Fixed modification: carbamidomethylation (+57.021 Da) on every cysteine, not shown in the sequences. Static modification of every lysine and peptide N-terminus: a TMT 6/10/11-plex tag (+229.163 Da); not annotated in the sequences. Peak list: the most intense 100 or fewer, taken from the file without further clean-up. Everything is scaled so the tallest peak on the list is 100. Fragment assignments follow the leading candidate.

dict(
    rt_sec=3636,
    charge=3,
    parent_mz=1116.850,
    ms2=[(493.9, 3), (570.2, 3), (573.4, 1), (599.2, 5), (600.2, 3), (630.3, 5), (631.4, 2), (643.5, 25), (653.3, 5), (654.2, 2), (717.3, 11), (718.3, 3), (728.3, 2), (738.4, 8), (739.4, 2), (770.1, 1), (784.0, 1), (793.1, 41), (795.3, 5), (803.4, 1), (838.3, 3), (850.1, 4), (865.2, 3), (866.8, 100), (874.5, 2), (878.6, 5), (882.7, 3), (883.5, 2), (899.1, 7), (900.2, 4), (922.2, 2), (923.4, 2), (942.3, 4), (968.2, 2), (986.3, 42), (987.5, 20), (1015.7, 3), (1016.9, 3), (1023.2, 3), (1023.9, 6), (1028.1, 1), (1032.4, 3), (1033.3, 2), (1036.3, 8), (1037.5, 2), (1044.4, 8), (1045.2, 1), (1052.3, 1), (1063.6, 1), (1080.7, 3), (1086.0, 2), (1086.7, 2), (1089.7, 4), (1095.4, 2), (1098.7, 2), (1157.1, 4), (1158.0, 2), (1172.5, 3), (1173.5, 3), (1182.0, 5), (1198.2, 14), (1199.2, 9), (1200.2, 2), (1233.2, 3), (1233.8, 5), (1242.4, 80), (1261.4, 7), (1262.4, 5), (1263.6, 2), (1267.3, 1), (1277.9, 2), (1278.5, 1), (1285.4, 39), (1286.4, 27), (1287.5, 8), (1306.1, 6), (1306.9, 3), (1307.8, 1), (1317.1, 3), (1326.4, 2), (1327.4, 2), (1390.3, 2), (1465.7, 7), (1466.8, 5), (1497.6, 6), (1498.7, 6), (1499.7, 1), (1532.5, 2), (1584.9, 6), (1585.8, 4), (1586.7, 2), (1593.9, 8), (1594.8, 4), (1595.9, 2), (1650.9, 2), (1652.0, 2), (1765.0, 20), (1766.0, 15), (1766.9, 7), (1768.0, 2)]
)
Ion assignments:
| m/z | ion |
|---|---|
| 1242.4 | y25^2 |
| 986.3 | y10 |
| 793.1 | y16^2 |
| 1285.4 | y13 |
| 1286.4 | y13 M+1 |
| 643.5 | y13^2 |
| 1765.0 | b17 |
| 987.5 | y10 M+1 |
| 1766.0 | b17 M+1 |
| 717.3 | y7 |
| 1036.3 | b10 |
| 1593.9 | b15 |
| 738.4 | b6 |
| 1044.4 | y21^2 |
| 1465.7 | b14 |
| 1306.1 | y27^2 |
| 795.3 | b7 |
| 1182.0 | b23^2 |
| 878.6 | y18^2 |
| 630.3 | y6 |
| 1466.8 | b14 M+1 |
| 1594.8 | b15 M+1 |
| 1157.1 | y23^2 |
| 942.3 | y19^2 |
| 850.1 | y17^2 |
| 718.3 | y7 M+1 |
| 1172.5 | y12 |
| 570.2 | b4 |
| 1390.3 | y29^2 |
| 739.4 | b6 M+1 |
| 631.4 | y6 M+1 |
Plausible peptides: {"GP[+15.9949]P[+15.9949]GPAGAP[+15.9949]GPQGFQGNP[+15.9949]GEP[+15.9949]GEP[+15.9949]GVSGPM[+15.9949]GPR": "40%", "GP[+15.9949]P[+15.9949]GPAGAP[+15.9949]GPQGFQGNP[+15.9949]GEP[+15.9949]GEP[+15.9949]GVSGP[+15.9949]MGPR": "10%", "GP[+15.9949]P[+15.9949]GPAGAP[+15.9949]GPQGFQGNP[+15.9949]GEP[+15.9949]GEP[+15.9949]GVSGPMGP[+15.9949]R": "10%", "GPP[+15.9949]GP[+15.9949]AGAP[+15.9949]GPQGFQGNP[+15.9949]GEP[+15.9949]GEP[+15.9949]GVSGPM[+15.9949]GPR": "5%"}
The site of the modification is ambiguous.
Observed mass: 3347.528 Da

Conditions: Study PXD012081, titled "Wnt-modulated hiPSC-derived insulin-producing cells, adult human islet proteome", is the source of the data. In terms of species, the sample is from Homo sapiens. Recorded for this sample: run type: fraction series; material: hiPSC-derived pancreatic endocrine cells and adult pancreatic islets (mixed in TMT pool); extract: basic pH reversed-phase peptide fraction. Digestion protease: trypsin. Run on Orbitrap Fusion, fragmented with CID. Fragment masses are of low resolution, good to about 0.5 m/z.